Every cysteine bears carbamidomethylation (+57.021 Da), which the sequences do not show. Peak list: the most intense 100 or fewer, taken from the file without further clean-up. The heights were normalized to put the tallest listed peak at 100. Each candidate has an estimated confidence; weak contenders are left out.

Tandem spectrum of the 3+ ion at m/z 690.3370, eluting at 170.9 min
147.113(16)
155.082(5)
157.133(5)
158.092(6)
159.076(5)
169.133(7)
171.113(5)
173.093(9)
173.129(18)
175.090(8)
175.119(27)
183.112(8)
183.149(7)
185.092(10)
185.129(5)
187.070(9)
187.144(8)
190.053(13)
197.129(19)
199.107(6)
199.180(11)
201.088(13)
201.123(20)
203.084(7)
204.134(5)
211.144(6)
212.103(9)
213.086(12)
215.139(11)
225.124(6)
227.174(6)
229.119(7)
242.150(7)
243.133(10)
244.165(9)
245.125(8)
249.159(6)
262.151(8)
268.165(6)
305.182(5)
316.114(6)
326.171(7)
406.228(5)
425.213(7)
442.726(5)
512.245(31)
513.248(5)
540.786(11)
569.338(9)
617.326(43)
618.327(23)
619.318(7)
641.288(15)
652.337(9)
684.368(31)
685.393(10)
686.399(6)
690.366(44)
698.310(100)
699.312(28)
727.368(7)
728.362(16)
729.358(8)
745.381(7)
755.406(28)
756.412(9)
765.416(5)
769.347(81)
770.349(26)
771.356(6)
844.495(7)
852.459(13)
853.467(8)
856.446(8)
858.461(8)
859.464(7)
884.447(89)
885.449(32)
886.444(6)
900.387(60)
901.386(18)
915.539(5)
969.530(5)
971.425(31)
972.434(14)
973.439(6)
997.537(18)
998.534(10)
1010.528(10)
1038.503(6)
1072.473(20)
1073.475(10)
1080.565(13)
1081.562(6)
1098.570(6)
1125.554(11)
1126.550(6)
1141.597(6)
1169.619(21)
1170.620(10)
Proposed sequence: ARDLLDAELTAMAGESYSR
Probability correct: 0.99
Mods: none
Molecular formula: C86H141N25O32S
Monoisotopic mass: 2067.9895 Da
Mass error: -0.2 ppm
Backbone bonds with an ion: 14 of 18
Order not fixed by the main ion series: A1-L5
Explained peaks:
155.082 → int. TA-18
158.092 → y1-17
159.076 → int. DA-28
173.093 → int. TA
175.090 → int. AM-28
175.119 → y1
187.070 → int. DA
187.144 → int. LT-28
197.129 → int. LT-18
199.180 → int. LL-28
201.088 → int. AE
201.123 → int. DL-28
203.084 → int. AM
215.139 → int. LT
225.124 → int. EL-18
227.174 → int. LL
229.119 → int. DL
243.133 → int. EL
245.125 → y2-17
262.151 → y2
316.114 → int. DAE
425.213 → y3
442.726 → b8(2+)
512.245 → y4
513.248 → y4 13C
540.786 → b10-18(2+)
569.338 → b5
641.288 → y5
684.368 → b6
698.310 → y6
699.312 → y6 13C
755.406 → b7
756.412 → b7 13C
769.347 → y7
770.349 → y7 13C
771.356 → y7 13C2
856.446 → a8
884.447 → b8
885.449 → b8 13C
900.387 → y8
901.386 → y8 13C
969.530 → a9
971.425 → y9
972.434 → y9 13C
973.439 → y9 13C2
997.537 → b9
998.534 → b9 13C
1072.473 → y10
1073.475 → y10 13C
1080.565 → b10-18
1081.562 → b10-18 13C
1098.570 → b10
1169.619 → b11
1170.620 → b11 13C

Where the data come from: The material is from Homo sapiens. The sample: material: cell line; strain: JHOS4. Proteins were proteolysed with trypsin. Peptide fragmentation: HCD.